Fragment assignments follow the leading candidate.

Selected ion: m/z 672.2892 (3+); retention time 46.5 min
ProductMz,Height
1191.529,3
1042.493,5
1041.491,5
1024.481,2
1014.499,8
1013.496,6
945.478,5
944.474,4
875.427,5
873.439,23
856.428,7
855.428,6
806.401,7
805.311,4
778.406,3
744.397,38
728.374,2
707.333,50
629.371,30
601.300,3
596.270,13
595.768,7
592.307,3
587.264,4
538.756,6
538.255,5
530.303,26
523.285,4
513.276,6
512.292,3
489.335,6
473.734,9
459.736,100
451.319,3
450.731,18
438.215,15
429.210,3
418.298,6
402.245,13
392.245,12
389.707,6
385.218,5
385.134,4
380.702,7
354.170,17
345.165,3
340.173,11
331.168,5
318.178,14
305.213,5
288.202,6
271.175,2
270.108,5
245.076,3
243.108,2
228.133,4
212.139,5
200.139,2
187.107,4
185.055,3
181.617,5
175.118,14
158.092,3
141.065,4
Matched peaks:
- y1, 175.118
- y2, 288.202
- y3, 402.245
- y4, 530.303
- y5, 629.371
- y6, 744.397
- y7, 873.439
- y8, 944.474
- b1, 392.245
- b2, 523.285
- b4, 805.311
- y1-NH3, 158.092
- y2-NH3, 271.175
- y3-NH3, 385.218
- y4-H2O, 512.292
- y4-NH3, 513.276
- y7-H2O, 855.428
- y9-H3PO4, 1013.496
- b3-H3PO4, 592.307
- b4-H3PO4, 707.333
- b5-H3PO4, 806.401
- int(VQ-CO), 200.139
- int(VQ), 228.133
- int(QN), 243.108
- int(ED), 245.076
- whole tag, 305.213
- y7-H2O iso1, 856.428
Leading candidate: (+304.21)-SMS(+79.97)DVS(+79.97)AEDVQNLR (prob. 99%)
Chemical formula: C69[13C]7H130N20[15N]2O35P2S; Intensity explained: 47%; Protein: LIM domain only protein 7 (LMO7, Q8WWI1); Protein positions: 704-717; Organism: Homo sapiens; Precursor neutral mass: 2013.846 Da; Order taken from the database: S3-D4, V5-S6

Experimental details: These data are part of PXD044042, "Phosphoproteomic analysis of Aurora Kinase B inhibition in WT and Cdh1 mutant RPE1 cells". The origin of the sample is Homo sapiens. The proteins underwent trypsin digestion. Recorded with HCD fragmentation (instrument: Orbitrap Eclipse).